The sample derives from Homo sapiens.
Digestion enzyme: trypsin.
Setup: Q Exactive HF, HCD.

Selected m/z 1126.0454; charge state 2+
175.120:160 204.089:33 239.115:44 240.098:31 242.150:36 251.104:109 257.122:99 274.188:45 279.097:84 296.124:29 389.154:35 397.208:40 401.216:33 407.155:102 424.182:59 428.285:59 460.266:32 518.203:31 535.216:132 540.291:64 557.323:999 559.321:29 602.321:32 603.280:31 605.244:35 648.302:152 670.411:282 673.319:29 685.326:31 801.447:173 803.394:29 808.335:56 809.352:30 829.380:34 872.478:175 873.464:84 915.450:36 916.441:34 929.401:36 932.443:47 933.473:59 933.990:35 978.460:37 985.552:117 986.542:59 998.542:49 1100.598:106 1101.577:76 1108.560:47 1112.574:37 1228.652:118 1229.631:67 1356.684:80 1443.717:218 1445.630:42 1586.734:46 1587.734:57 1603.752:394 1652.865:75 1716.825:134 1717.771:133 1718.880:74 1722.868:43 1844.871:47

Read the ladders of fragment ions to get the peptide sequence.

The precursor ion (m/z 1126.0454, charge 2+) has a neutral mass of 2250.076 Da.

y ladder as read from the C-terminus, with water plus a proton (19.018) as the base:
y1 175.120: +156.102 = R
y2 274.188: +99.068 = V
y3 460.266: +186.078 = W
y4 557.323: +97.057 = P
y5 670.411: +113.088 = L/I
y6 801.447: +131.036 = M
y7 872.478: +71.031 = A
y8 985.552: +113.074 = L/I
y9 1100.598: +115.046 = D
y10 1228.652: +128.054 = Q
Mass difference, last y ion to MH+: 1022.43 = a gap (residues unknown)

b series, read from the N-terminus, beginning at a proton (1.007):
b2 279.097: +278.090 = a gap that fits D + Y, or F + M, or M + M(+15.99) (order open)
b3 407.155: +128.058 = Q
b4 535.216: +128.061 = Q
b5 648.302: +113.086 = L/I
b6 808.335: +160.033 = C(+57.02)

The complement of y 1228.652 lies 215.10 from b 808.335: a gap that fits N + T, or Q + S (order open)

From these steps alone: <gap 278.090>QQLC[Carbamidomethyl]<gap 215.10>QDLAMLPWVR. I and L are not distinguished.

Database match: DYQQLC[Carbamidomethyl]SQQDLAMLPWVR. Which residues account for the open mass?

278.090 = DY (calculated 278.090)
215.10 = SQ (calculated 215.091)
Whole peptide: calculated 2250.056 Da, measured 2250.076.

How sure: near certain, 99%
Annotated peaks:
y1: 175.120
y2: 274.188
y3: 460.266
y4: 557.323
y5: 670.411
y6: 801.447
y7: 872.478
y8: 985.552
y9: 1100.598
y10: 1228.652
y11: 1356.684
y12: 1443.717
y13: 1603.752
y14: 1716.825
b2: 279.097
b3: 407.155
b4: 535.216
b5: 648.302
b6: 808.335
y4-NH3: 540.291
y13-NH3: 1586.734
y16-NH3 2+: 978.460
a2: 251.104
internal-QL: 242.150
internal-QQ: 257.122
y13-NH3 isotope: 1587.734